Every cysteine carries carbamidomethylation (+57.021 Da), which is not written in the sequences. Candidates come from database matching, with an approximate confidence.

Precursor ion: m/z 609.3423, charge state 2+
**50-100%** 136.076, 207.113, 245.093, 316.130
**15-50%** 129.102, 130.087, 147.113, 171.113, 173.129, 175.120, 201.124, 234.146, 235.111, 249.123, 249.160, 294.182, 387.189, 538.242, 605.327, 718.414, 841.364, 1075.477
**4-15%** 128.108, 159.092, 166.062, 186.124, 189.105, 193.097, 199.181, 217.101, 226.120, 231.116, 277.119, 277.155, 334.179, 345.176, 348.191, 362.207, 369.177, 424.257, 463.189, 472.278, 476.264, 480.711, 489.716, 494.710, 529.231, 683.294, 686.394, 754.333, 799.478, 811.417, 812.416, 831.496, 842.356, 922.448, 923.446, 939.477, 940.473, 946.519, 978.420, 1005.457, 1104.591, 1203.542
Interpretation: LGTDILGSVQSK (99%)
Mods: none
Precursor mass error: +3.1 ppm
Share of listed intensity explained: 26%
Backbone bonds with an ion: 9 of 11
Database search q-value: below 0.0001
Residues the ladder does not order: G7-V9
Explained peaks: 129.102 = y1-H2O | 130.087 = y1-NH3 | 147.113 = y1 | 171.113 = b2 | 234.146 = y2 | 345.176 = y3-NH3 | 362.207 = y3 | 369.177 = b4-H2O | 387.189 = b4 | 605.327 = y6 | 718.414 = y7 | 831.496 = y8 | 946.519 = y9 | 1104.591 = y11
Looks chimeric with: SFLYLGAPHSAAYNCR [z=3] - 175.120 = y1 | 235.111 = b2 | 348.191 = b3 | 683.294 = y5 | 754.333 = y6 | 841.364 = y7 | 978.420 = y8 | 1075.477 = y9 | 1203.542 = y11

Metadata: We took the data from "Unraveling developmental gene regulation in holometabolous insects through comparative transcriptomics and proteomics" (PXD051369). Source organism: Bombyx mori. Developmental time course of the silkworm Bombyx mori covering egg, larval, pupal and adult stages, profiled by paired proteomics and 3' RNA-seq from the same whole-animal samples. Five pooled replicates per timepoint were measured by label-free single-shot proteomics to characterise stage-specific protein dynamics and compare them with transcripts and with Drosophila melanogaster. Digestion protease: trypsin. Measured on Orbitrap Exploris 480 (HCD).